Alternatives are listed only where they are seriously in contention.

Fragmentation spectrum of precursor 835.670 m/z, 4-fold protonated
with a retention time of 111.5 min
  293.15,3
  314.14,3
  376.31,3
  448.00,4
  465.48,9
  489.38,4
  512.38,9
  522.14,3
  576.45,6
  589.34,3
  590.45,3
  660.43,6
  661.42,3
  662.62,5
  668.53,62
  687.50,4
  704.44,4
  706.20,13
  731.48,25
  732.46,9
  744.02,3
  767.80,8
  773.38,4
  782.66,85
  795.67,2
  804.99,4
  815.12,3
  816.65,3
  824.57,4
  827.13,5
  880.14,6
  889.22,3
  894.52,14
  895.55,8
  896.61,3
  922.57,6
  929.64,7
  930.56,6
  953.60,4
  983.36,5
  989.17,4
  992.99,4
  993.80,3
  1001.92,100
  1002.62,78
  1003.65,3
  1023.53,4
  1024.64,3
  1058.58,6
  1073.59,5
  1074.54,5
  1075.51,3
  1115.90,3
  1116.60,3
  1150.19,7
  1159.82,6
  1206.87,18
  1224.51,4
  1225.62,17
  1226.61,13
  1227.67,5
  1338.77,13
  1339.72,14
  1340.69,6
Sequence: (tmt)-ETEAAYESDIPEELC(cam)GHHLPQQSLK(tmt)
Reliability: 99%
Modifications: a TMT 6/10/11-plex tag on the N-terminus, carbamidomethylation on C15 and a TMT 6/10/11-plex tag on K25; Elemental formula: C139[13C]8H229N35[15N]2O49S; Share of listed intensity explained: 54%; Bond coverage: 13 of 24; Protein: DIS3-like exonuclease 2 (DIS3L2, Q8IYB7); Protein positions: 132-156; Order taken from the database: E1-E3, S8-D9, P11-E12, E13-L19, P20-Q21
Assignments: y1 (376.31), y2 (489.38), y3 (576.45), y4 (704.44), y6 (929.64), y6(2+) (465.48), y15(2+) (1001.92), y16(3+) (706.20), b3 (589.34), b4 (660.43), b5 (731.48), b6 (894.52), b7 (1023.53), b7(2+) (512.38), b9 (1225.62), b10 (1338.77), b12(2+) (782.66), b4 iso1 (661.42), b5 iso1 (732.46), b6 iso1 (895.55), b9 iso1 (1226.61), b10 iso1 (1339.72)

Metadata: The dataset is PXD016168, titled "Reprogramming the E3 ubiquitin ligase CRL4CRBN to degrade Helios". The sample under study is from Homo sapiens. Sample details: run type: fraction series; strain: Jurkat; material: cells; health: T-cell acute lymphoblastic leukemia cell line; time: 4 hours; tmt channels: vehicle (DMSO) x3, ALV1 1 µM, ALV2 1 µM; fraction: 12. The digesting enzyme was trypsin. The fragmentation method was CID, and the measurements were made on Orbitrap Fusion Lumos. The fragment scans are low resolution (about ±0.5 m/z).